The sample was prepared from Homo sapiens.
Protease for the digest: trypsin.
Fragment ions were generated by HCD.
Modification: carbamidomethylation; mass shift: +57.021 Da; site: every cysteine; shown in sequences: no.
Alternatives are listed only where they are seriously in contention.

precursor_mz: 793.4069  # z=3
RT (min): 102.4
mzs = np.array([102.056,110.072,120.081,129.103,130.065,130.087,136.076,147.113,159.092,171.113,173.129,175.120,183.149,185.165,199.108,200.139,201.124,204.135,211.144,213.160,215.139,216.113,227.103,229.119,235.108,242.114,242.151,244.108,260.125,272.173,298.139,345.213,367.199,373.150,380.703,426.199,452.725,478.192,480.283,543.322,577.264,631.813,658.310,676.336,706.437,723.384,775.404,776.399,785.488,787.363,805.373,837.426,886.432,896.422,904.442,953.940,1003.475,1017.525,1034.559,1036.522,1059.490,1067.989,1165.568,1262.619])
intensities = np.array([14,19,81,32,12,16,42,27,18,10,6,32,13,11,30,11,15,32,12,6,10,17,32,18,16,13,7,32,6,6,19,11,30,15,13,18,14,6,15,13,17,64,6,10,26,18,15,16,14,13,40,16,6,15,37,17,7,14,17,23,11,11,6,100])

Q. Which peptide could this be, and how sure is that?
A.
1. FSAGDVVEVLVPEAQNGWLYGK | secure, 99%

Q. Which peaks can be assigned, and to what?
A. 147.113 [y1], 204.135 [y2], 367.199 [y3], 480.283 [y4], 723.384 [y6], 837.426 [y7], 1036.522 [y9], 1165.568 [y10], 1262.619 [y11], 631.813 [y11++], 235.108 [b2], 478.192 [b5], 577.264 [b6], 676.336 [b7], 805.373 [b8], 904.442 [b9], 1017.525 [b10], 129.103 [y1-H2O], 130.087 [y1-NH3], 787.363 [b8-H2O], 886.432 [b9-H2O], 185.165 [int(VL-CO)], 199.108 [int(PE-CO)], 201.124 [int(VE-CO)], 213.160 [int(VL)], 216.113 [int(GW-CO)], 227.103 [int(PE)], 229.119 [int(VE)], 244.108 [int(GW)], 298.139 [int(PEA)], 426.199 [int(PEAQ)], 102.056 [imm(E)], 120.081 [imm(F)], 136.076 [imm(Y)], 159.092 [imm(W)]

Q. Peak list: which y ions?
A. y1, y2, y3, y4, y6, y7, y9, y10 and y11.

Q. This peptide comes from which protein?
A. BAR/IMD domain-containing adapter protein 2-like 2 (BAIAP2L2, Q6UXY1), residues 346 to 367.